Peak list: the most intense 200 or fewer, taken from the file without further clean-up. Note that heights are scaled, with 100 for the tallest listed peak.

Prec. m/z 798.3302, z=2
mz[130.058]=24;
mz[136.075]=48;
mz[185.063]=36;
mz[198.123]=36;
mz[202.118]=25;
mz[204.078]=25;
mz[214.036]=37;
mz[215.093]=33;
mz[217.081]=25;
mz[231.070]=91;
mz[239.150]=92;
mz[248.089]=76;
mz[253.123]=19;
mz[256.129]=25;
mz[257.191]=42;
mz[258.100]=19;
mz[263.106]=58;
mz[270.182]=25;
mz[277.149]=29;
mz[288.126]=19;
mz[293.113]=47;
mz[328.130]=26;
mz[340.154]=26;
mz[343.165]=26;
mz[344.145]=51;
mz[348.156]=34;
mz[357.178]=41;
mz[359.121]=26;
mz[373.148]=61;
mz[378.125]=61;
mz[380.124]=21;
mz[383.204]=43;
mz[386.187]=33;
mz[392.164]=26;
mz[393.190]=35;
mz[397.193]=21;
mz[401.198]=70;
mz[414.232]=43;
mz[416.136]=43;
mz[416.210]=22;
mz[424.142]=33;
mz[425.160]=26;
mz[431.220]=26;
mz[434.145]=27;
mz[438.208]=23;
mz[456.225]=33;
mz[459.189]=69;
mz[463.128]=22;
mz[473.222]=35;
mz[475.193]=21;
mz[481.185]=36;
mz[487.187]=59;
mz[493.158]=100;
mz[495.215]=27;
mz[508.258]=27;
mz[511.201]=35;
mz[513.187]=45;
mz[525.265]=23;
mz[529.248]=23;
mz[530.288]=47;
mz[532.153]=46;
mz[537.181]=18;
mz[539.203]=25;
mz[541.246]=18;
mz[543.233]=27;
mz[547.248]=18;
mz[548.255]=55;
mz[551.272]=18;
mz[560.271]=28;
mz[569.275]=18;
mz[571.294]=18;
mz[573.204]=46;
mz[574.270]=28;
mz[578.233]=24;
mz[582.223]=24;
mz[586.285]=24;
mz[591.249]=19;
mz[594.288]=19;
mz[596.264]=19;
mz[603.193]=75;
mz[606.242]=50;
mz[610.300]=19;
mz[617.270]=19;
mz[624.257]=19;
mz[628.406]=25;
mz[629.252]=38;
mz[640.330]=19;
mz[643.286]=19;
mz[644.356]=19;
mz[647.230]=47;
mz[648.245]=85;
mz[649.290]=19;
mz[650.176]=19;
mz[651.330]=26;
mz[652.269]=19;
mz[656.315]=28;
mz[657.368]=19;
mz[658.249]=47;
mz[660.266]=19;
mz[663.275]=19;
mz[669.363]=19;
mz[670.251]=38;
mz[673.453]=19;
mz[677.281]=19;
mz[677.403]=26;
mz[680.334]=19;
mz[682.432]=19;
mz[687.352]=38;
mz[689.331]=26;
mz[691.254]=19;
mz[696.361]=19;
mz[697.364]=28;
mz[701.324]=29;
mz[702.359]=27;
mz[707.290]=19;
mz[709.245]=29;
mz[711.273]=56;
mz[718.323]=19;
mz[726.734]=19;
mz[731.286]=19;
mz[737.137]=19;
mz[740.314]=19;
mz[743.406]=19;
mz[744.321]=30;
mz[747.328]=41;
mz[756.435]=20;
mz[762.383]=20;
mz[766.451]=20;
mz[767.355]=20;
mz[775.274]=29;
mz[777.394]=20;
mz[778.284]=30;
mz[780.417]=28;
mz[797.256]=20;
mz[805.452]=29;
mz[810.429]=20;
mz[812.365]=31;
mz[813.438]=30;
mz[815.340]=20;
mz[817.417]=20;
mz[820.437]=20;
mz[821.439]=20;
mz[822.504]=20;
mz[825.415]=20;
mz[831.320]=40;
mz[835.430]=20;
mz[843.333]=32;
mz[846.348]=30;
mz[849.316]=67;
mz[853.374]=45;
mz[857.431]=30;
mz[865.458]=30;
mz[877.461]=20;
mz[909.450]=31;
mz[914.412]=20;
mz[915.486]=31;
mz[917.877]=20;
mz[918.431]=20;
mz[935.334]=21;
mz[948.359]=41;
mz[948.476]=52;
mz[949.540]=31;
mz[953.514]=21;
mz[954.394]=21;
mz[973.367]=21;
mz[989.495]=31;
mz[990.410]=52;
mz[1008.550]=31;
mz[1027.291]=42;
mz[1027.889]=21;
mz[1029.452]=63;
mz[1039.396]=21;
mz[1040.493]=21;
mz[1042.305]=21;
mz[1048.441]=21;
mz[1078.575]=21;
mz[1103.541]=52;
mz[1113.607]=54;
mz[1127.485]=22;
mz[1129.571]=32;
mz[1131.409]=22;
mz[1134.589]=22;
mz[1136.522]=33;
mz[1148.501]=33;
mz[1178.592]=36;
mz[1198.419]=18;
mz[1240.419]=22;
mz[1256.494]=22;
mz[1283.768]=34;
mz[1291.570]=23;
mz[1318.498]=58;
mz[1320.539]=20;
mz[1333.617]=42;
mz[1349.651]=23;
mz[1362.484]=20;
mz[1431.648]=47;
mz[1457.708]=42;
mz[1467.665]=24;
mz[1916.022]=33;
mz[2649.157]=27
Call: DDFDLGDAVVDGEND
Match confidence: high
Next best: none
Mods: none | Monoisotopic mass: 1594.6271 Da | Mass error: +11.7 ppm | Intensity explained: 17% | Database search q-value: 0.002 | Organism: Homo sapiens | Residues the ladder does not order: V10-D11, G12-E13, N14-D15
Fragment annotation: 231.070 = b2; 248.089 = y2; 270.182 = int AVV; 343.165 = int GDAV; 357.178 = int LGDA; 359.121 = y3-18; 378.125 = b3; 416.136 = y4-18; 434.145 = y4; 493.158 = b4; 532.153 = y5-17; 606.242 = b5; 648.245 = y6; 663.275 = b6; 747.328 = y7; 778.284 = b7; 831.320 = b8-18; 849.316 = b8; 948.359 = b9; 973.367 = y10-17; 990.410 = y10; 1029.452 = b10-18

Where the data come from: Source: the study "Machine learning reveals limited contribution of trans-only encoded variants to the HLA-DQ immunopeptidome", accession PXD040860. Organism of origin: Homo sapiens. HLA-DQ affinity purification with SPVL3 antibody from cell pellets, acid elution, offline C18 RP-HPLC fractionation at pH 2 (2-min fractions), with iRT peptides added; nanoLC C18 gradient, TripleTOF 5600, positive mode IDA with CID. Recorded for this sample: run type: fraction series; strain: IHW09063; material: HLA-homozygous B lymphoblastoid cells; medium: RPMI with 15% fetal bovine serum and sodium pyruvate; extract: HLA-DQ-bound peptides (SPVL3 antibody affinity eluate); fraction: RP-HPLC fraction 22. Digestion: none; peptides measured without protease treatment. The experiment used TripleTOF 5600 as its mass spectrometer.